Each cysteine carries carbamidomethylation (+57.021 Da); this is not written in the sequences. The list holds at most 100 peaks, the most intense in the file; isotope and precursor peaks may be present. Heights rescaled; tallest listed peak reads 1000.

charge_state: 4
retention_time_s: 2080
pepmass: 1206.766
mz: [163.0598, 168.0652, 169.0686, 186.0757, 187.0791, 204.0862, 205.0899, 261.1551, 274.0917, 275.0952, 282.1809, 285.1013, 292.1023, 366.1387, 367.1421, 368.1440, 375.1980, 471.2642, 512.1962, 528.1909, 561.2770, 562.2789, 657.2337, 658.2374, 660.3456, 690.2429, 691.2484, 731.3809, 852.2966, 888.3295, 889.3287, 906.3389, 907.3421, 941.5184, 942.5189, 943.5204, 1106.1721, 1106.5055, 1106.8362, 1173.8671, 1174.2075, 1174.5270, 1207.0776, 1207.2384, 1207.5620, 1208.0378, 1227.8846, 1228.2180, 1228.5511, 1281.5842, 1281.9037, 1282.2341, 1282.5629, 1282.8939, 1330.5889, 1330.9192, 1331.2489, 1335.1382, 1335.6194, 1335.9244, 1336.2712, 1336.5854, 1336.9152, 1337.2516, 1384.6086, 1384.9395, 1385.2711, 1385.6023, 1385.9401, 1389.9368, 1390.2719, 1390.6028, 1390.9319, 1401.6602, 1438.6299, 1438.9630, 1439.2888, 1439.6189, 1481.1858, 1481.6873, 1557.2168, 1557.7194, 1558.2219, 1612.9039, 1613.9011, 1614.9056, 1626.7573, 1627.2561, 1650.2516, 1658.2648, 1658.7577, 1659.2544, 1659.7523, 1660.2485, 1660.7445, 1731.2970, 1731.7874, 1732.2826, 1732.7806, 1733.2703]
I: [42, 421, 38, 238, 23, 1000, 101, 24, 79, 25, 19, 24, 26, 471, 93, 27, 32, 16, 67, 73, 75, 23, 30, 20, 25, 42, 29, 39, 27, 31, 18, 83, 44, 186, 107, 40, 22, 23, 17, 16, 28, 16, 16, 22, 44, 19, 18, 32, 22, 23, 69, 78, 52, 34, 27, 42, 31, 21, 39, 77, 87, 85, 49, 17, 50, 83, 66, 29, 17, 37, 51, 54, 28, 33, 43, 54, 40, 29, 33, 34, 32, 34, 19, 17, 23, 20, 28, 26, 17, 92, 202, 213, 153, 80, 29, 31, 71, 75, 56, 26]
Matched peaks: no assignments
Top hit: no reliable match
Observed mass: 4823.035 Da

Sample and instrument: Proteins were cut into peptides with trypsin. Fragmentation | HCD.